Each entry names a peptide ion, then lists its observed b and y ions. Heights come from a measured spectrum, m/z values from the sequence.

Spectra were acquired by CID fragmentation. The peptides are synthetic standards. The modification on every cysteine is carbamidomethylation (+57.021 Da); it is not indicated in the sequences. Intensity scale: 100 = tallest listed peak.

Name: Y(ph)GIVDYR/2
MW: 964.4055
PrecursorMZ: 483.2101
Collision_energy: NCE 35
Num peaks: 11
175.119 4 y1
301.058 7 b2
338.182 25 y2
414.142 66 b3
453.209 98 y3
513.211 43 b4
552.278 100 y4
628.238 11 b5
665.362 7 y5
722.383 2 y6
791.301 5 b6

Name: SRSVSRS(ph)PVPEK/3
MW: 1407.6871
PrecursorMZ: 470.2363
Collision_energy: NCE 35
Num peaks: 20
147.113 9 y1
236.642 1 y4 2+
244.140 3 b2
276.155 2 y2
331.172 6 b3
337.191 17 b6 2+
368.667 2 y6 2+
373.208 100 y3
420.690 54 b7 2+
430.241 9 b4
490.234 3 y8 2+
517.273 3 b5
518.750 87 b9 2+
567.277 5 b10 2+
569.329 73 y5
583.284 77 y10 2+
631.798 90 b11 2+
736.328 2 y6
840.372 2 b7
1036.494 2 b9

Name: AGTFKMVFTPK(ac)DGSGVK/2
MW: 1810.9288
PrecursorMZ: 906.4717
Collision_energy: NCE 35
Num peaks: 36
303.203 1 y3
377.182 4 b4
415.224 1 y8 2+
447.256 25 y5
505.277 6 b5
540.781 1 b10 2+
562.283 6 y6
588.817 4 y11 2+
625.834 1 b11 2+
636.317 24 b6
654.337 2 y12 2+
683.347 8 b12 2+
711.858 1 b13 2+
718.384 23 y13 2+
732.389 3 y7
735.386 48 b7
755.374 2 b14 2+
783.885 4 b15 2+
791.919 10 y14 2+
829.441 77 y8
833.419 5 b16 2+
842.442 15 y15 2+
870.953 8 y16 2+
882.454 38 b8
930.489 49 y9
983.502 39 b9
1077.557 100 y10
1080.555 2 b10
1176.626 62 y11
1250.660 5 b11
1307.666 58 y12
1365.687 27 b12
1435.761 9 y13
1509.741 3 b14
1566.762 2 b15
1665.830 4 b16

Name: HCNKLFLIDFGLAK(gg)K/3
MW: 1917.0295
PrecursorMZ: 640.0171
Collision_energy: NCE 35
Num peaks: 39
230.648 3 y3 2+
270.621 3 b4 2+
298.097 11 b2
315.700 2 y5 2+
327.163 5 b5 2+
389.251 20 y2
400.697 11 b6 2+
412.140 11 b3
446.748 4 y7 2+
457.239 48 b7 2+
460.288 35 y3
503.290 11 y8 2+
513.781 51 b8 2+
540.235 11 b4
559.832 8 y9 2+
571.295 62 b9 2+
573.372 32 y4
630.393 91 y5
633.366 3 y10 2+
644.829 2 b10 2+
653.319 8 b5
673.340 22 b11 2+
689.908 4 y11 2+
729.882 9 b12 2+
753.956 7 y12 2+
765.400 18 b13 2+
777.462 78 y6
800.387 14 b6
810.977 14 y13 2+
886.469 38 b14 2+
890.993 35 y14 2+
892.489 100 y7
913.471 12 b7
1005.573 30 y8
1026.555 6 b8
1118.657 7 y9
1141.582 3 b9
1265.725 3 y10
1345.672 1 b11

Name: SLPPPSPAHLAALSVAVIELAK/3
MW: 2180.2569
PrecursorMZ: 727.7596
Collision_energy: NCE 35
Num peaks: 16
460.277 30 y4
570.314 20 b12 2+
573.361 20 y5
626.856 10 b13 2+
670.372 20 b14 2+
672.429 30 y6
743.466 60 y7
755.425 10 b16 2+
804.959 10 b17 2+
842.535 20 y8
861.501 20 b18 2+
926.022 10 b19 2+
929.567 20 y9
942.551 50 y19 2+
991.078 100 y20 2+
1018.083 20 b21 2+

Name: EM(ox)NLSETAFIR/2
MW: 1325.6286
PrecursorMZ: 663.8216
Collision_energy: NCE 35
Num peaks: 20
277.085 3 b2
288.203 14 y2
391.128 2 b3
435.271 28 y3
504.212 8 b4
506.309 16 y4
525.783 2 y9 2+
591.244 4 b5
599.300 2 y10 2+
607.356 35 y5
720.287 1 b6
736.399 28 y6
821.335 1 b7
823.431 100 y7
892.372 2 b8
936.515 7 y8
1039.440 3 b9
1050.558 13 y9
1152.524 5 b10
1197.593 4 y10

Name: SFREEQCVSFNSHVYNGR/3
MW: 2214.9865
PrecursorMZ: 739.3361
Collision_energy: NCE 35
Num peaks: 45
232.140 4 y2
235.108 3 b2
260.629 2 b4 2+
304.661 3 y5 2+
346.183 11 y3
373.191 14 y6 2+
389.180 2 b6 2+
391.209 6 b3
416.707 8 y7 2+
469.195 7 b7 2+
473.728 7 y8 2+
509.247 100 y4
518.729 2 b8 2+
520.251 7 b4
547.262 16 y9 2+
562.245 10 b9 2+
590.778 23 y10 2+
608.315 76 y5
635.780 4 b10 2+
640.313 8 y11 2+
649.294 15 b5
692.801 2 b11 2+
720.328 5 y12 2+
745.374 17 y6
777.353 22 b6
784.357 5 y13 2+
804.847 36 b13 2+
832.406 40 y7
848.878 3 y14 2+
854.381 40 b14 2+
913.400 8 y15 2+
935.912 12 b15 2+
937.383 23 b7
946.449 36 y8
991.450 3 y16 2+
992.934 12 b16 2+
1021.445 6 b17 2+
1036.452 29 b8
1093.517 15 y9
1123.484 20 b9
1180.549 29 y10
1270.552 12 b10
1279.618 3 y11
1384.595 8 b11
1471.627 9 b12

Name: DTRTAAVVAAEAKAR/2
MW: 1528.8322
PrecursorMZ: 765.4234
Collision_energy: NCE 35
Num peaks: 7
445.288 3 y4
657.386 1 y13 2+
707.910 100 y14 2+
716.405 2 y7
815.473 2 y8
1085.559 2 b11
1157.664 2 y12

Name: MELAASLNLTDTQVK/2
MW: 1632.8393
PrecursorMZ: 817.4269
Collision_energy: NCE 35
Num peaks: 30
246.181 4 y2
261.090 10 b2
374.174 23 b3
402.727 7 y7 2+
445.212 15 b4
459.748 5 y8 2+
475.287 22 y4
516.249 20 b5
559.806 7 y10 2+
590.314 37 y5
595.325 6 y11 2+
603.281 18 b6
630.843 12 y12 2+
687.385 43 y13 2+
691.362 68 y6
716.365 37 b7
751.907 23 y14 2+
804.446 33 y7
830.408 11 b8
918.489 100 y8
943.492 32 b9
1031.573 51 y9
1044.539 22 b10
1118.605 91 y10
1159.566 18 b11
1189.642 49 y11
1260.614 39 b12
1373.763 9 y13
1388.673 10 b13
1487.741 23 b14